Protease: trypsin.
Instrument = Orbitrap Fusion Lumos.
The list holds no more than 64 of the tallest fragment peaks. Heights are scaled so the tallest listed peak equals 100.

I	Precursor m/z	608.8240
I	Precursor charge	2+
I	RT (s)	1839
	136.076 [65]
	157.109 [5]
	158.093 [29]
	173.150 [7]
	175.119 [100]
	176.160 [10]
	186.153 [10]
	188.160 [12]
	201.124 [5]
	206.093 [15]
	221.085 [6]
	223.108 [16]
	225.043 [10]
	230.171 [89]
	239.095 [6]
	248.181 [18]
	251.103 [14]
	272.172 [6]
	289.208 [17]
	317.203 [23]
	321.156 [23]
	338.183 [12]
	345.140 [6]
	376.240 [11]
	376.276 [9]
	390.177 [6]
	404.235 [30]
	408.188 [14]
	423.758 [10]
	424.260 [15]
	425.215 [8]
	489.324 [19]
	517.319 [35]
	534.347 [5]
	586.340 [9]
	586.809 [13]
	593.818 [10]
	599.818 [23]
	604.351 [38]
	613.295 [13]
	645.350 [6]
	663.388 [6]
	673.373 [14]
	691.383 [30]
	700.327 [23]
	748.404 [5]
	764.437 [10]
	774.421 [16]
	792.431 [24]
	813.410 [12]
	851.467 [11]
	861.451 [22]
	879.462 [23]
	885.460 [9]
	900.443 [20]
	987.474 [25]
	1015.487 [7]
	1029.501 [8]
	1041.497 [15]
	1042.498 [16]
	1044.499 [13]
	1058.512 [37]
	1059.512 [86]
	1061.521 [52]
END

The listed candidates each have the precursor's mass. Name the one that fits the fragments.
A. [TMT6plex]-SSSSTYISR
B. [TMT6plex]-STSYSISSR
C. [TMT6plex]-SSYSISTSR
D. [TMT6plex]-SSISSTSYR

D, namely [TMT6plex]-SSISSTSYR. How many b and y ions does each candidate match? 5 for A, 3 for B, 5 for C and 14 for D.

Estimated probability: 0.99
Matched peaks: 175.119 = y1, 338.183 = y2, 425.215 = y3, 613.295 = y5, 700.327 = y6, 813.410 = y7, 900.443 = y8, 317.203 = b1, 404.235 = b2, 517.319 = b3, 604.351 = b4, 691.383 = b5, 792.431 = b6, 879.462 = b7, 157.109 = y1-H2O, 158.093 = y1-NH3, 321.156 = y2-NH3, 408.188 = y3-NH3, 586.340 = b4-H2O, 673.373 = b5-H2O, 774.421 = b6-H2O, 861.451 = b7-H2O, 289.208 = a1, 376.240 = a2, 489.324 = a3, 663.388 = a5, 764.437 = a6, 851.467 = a7, 599.818 = precursor-H2O++, 201.124 = SI internal, 223.108 = SY-CO internal, 251.103 = SY internal, 136.076 = imm Y, 230.171 = cleaved tag